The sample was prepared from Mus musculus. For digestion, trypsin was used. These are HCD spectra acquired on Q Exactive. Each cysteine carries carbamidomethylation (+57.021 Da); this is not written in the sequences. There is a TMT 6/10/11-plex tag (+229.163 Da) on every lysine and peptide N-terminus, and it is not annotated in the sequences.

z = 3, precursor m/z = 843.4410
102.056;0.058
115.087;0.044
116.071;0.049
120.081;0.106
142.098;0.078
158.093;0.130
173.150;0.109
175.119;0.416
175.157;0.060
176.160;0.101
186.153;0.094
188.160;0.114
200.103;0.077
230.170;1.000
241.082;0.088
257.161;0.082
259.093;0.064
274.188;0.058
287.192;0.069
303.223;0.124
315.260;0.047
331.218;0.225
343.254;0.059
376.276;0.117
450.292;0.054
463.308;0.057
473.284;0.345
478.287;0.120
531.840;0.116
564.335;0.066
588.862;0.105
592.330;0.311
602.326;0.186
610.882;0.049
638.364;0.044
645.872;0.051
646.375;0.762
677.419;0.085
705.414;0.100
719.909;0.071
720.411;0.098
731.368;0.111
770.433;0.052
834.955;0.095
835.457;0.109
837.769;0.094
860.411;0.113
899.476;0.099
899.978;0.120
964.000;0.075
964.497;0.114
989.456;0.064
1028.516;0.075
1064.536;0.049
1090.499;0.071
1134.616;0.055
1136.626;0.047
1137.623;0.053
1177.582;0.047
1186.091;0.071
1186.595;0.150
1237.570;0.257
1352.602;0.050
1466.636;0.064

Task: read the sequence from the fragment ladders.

Given a precursor m/z of 843.4410 and a charge of 3+, the neutral mass equals 2527.301 Da.

y series, read from the C-terminus, beginning at water plus a proton (19.018):
y1 175.119: +156.101 = R
y2 274.188: +99.069 = V
y4 473.284: +199.096 = possibly A + Q
y5 602.326: +129.042 = E
y6 731.368: +129.042 = E
y7 860.411: +129.043 = E
y8 989.456: +129.045 = E
y9 1090.499: +101.043 = T
y10 1237.570: +147.071 = F
y11 1352.602: +115.032 = D
y12 1466.636: +114.034 = N
Mass difference, last y ion to MH+: 1061.67 = an unresolved gap

Reading from the N-terminal end, the b series starts at a proton (1.007):
b1 331.218: +330.211 = T with the terminal +229.16
b2 478.287: +147.069 = F
b3 592.330: +114.043 = N
b4 705.414: +113.084 = L/I

b 705.414 plus y 1466.636 differs from the neutral mass plus two protons by 357.27 = K(+229.16)

Putting the steps together: TFNLKNDFTEEEE<gap 199.096>VR. This is not a full sequence. Mass does not tell L from I, so L stands for either.

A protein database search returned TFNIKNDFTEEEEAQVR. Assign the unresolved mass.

The gap of 199.096 is AQ, calculated 199.096.
Peptide mass: 2527.296 Da (calculated).

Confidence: high, 99%
Fragment ions:
  175.119 y1
  274.188 y2
  473.284 y4
  602.326 y5
  731.368 y6
  860.411 y7
  989.456 y8
  1090.499 y9
  1237.570 y10
  1352.602 y11
  1466.636 y12
  331.218 b1
  478.287 b2
  592.330 b3
  705.414 b4
  531.840 b5²⁺
  588.862 b6²⁺
  646.375 b7²⁺
  719.909 b8²⁺
  770.433 b9²⁺
  834.955 b10²⁺
  899.476 b11²⁺
  964.000 b12²⁺
  1028.516 b13²⁺
  158.093 y1-NH3
  257.161 y2-NH3
  303.223 a1
  450.292 a2
  564.335 a3
  677.419 a4
  837.769 parent-NH3³⁺
  200.103 internal AQ
  241.082 internal EE-H2O
  259.093 internal EE
  102.056 imm E
  120.081 imm F
  230.170 tag ion
  720.411 b8²⁺ iso1
  835.457 b10²⁺ iso1
  899.978 b11²⁺ iso1
  964.497 b12²⁺ iso1